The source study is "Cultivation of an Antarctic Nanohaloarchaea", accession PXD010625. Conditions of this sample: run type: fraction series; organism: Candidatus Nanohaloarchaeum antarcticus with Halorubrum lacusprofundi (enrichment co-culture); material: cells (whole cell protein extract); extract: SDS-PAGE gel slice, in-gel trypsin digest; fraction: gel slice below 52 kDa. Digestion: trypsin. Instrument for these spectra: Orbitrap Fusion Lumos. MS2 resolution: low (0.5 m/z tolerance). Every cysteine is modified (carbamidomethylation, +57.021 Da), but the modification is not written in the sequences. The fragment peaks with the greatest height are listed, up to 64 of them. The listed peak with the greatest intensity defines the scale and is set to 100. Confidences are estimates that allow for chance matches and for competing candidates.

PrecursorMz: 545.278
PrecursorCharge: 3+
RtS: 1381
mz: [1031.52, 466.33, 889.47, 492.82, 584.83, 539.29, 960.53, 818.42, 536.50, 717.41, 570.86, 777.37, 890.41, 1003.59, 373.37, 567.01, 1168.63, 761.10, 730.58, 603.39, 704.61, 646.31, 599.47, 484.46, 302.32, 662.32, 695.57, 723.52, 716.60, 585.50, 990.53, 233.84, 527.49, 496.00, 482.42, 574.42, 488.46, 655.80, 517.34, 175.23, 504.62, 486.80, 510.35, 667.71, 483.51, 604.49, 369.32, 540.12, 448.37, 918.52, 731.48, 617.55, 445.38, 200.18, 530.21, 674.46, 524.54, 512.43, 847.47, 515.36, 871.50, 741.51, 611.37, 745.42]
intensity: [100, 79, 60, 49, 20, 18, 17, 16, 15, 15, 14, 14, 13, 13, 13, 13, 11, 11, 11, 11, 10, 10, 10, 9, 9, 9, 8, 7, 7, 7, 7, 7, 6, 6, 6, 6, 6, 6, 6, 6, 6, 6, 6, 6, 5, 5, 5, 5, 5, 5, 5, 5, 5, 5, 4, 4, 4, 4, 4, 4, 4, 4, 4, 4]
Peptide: IIERDFDAAHPGHR (very high)
Modifications: none; Chemical formula: C71H108N24O21; Cleavages seen: 10 of 13; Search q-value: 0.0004; Observed mass: 1632.812 Da; Residues the ladder does not order: E3-R4, D5-D7
Peaks accounted for: 175.23 [y1]; 233.84 [y4++]; 302.32 [y5++]; 369.32 [y3]; 373.37 [y7++]; 445.38 [b7++]; 448.37 [y4-H2O]; 466.33 [y4]; 484.46 [a4]; 512.43 [b4]; 539.29 [p-H2O+++]; 584.83 [b10++]; 599.47 [a5]; 603.39 [y5]; 604.49 [y5 isotope]; 662.32 [b12++]; 674.46 [y6]; 704.61 [y12++]; 730.58 [b13++]; 745.42 [y7]; 761.10 [y13++]; 871.50 [b7-H2O]; 889.47 [b7]; 890.41 [b7 isotope]; 960.53 [b8]; 990.53 [y9-NH3]; 1003.59 [a9]; 1031.52 [b9]; 1168.63 [b10]